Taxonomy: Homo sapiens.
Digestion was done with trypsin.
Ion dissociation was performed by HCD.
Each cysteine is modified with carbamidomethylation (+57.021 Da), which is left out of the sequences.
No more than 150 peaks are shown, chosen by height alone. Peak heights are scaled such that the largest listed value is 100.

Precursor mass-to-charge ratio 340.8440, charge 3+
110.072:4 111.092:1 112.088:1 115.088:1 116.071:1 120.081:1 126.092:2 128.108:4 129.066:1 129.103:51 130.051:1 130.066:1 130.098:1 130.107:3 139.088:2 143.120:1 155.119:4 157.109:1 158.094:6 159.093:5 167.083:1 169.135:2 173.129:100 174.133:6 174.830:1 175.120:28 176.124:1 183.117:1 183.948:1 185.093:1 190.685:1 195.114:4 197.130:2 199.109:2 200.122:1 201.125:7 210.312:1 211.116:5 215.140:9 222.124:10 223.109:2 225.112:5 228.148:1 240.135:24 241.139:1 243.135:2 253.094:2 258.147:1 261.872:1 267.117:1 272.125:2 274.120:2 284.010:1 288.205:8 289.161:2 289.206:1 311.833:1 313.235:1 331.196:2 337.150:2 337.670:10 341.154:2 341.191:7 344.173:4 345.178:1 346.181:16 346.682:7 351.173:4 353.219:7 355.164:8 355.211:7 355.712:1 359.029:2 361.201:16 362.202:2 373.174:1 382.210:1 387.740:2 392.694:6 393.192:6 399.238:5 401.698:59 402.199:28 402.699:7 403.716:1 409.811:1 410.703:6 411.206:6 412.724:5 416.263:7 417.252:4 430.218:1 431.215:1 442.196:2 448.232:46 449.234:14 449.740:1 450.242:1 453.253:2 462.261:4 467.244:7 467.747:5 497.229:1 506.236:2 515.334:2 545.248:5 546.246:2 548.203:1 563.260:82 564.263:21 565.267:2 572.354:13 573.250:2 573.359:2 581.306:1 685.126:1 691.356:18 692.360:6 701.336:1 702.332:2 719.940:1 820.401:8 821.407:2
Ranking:
* SLEKDSWR (99%)
Formula: C44H69N13O15
Calculated mass: 1019.5036 Da
Mass error: +6.4 ppm
Intensity explained: 70%
Cleavages seen: 7 of 7
Precursor neutral mass: 1019.510 Da
Peak assignments:
112.09	Imm-R-NH3
157.11	y1-H2O
158.09	y1-NH3
159.09	Imm-W
173.13	a2
174.13	a2 isotope
175.12	y1
176.12	y1 isotope
183.12	b2-H2O
201.13	b2
215.14	internal LE-CO
240.14	internal EK-H2O
241.14	internal EK-H2O isotope
243.14	internal LE
258.15	internal EK
274.12	internal SW
311.83	y7^3+
337.67	y5-NH3^2+
344.17	y2-NH3
345.18	y2-NH3 isotope
346.18	y5^2+
346.68	y5^2+ isotope
355.16	internal EKD-H2O
361.20	y2
362.20	y2 isotope
373.17	internal EKD
401.70	y6-H2O^2+
402.20	y6-H2O^2+ isotope
402.70	y6-H2O^2+ 2nd isotope
410.70	y6^2+
411.21	y6^2+ isotope
430.22	y3-H2O
448.23	y3
449.23	y3 isotope
467.24	y7^2+
467.75	y7^2+ isotope
545.25	y4-H2O
546.25	y4-H2O isotope
563.26	y4
564.26	y4 isotope
565.27	y4 2nd isotope
691.36	y5
692.36	y5 isotope
820.40	y6
821.41	y6 isotope
Looks chimeric with: PVDHGVQIR, 3+, precursor 340.86. Ions: b2 197.13, y2 288.21, y3 416.26, b5 506.24, y4 515.33, y5 572.35